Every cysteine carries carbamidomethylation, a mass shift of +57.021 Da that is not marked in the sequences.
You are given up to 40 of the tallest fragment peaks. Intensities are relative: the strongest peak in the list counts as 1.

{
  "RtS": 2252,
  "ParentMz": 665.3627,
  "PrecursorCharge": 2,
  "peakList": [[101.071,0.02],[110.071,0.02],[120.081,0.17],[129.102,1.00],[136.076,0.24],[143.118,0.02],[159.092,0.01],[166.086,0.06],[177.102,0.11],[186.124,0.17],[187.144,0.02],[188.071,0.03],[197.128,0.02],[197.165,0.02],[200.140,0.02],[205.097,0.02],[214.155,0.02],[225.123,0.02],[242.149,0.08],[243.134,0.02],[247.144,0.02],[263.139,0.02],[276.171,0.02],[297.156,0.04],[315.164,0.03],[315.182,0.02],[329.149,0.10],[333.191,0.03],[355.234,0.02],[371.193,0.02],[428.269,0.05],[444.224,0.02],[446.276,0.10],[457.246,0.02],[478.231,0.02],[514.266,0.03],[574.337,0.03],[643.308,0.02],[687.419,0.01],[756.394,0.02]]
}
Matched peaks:
166.086: y1
329.149: y2
457.246: y3
514.266: y4
643.308: y5
756.394: y6
205.097: b2
333.191: b3
446.276: b4
574.337: b5
687.419: b6
315.182: b3-H2O
428.269: b4-H2O
177.102: a2
355.234: int. IQI
371.193: int. QIE
478.231: int. EGKY
101.071: imm. Q
120.081: imm. F
136.076: imm. Y
Proposed sequence: GFKIQIEGKYF
Confidence: secure
Elemental formula: C65H96N14O16
Calculated monoisotopic mass: 1328.7129 Da
Explained intensity: 40%
Bond coverage: 9 of 10
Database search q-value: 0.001
Observed mass: 1328.711 Da

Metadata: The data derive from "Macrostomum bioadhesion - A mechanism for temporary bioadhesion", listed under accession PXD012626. The sample was prepared from Macrostomum lignano. Conditions of this sample: strain: DV1; material: adhesive footprints. Digestion enzyme: chymotrypsin. MS2 spectra: HCD, acquired on Q Exactive.